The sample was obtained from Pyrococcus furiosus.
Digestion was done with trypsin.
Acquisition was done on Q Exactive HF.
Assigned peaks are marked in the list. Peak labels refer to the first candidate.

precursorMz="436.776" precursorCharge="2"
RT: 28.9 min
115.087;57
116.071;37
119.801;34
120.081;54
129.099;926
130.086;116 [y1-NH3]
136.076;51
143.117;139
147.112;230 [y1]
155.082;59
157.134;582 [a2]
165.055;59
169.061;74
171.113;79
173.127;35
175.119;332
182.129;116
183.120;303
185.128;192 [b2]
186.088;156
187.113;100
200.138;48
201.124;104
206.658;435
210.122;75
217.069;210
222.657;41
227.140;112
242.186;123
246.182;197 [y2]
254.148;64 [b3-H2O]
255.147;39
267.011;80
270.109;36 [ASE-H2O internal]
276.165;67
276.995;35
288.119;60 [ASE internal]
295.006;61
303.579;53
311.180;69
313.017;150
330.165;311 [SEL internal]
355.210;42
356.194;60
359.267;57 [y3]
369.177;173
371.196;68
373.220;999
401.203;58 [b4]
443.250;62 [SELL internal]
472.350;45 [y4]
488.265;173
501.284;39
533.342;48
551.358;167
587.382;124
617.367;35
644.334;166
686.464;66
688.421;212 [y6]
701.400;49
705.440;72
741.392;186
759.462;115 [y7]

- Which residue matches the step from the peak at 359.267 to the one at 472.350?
  A difference of 113.083 is observed; it matches leucine or isoleucine (L/I), residue mass 113.084.

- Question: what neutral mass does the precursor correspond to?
  A neutral mass of 871.537 Da follows from (m/z − 1.00728) × 2.

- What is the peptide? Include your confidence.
  LASELLVK (confidence 0.99)

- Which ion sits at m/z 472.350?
  The signal at m/z 472.350 is annotated y4: the last 4 residues (LLVK), charge 1+.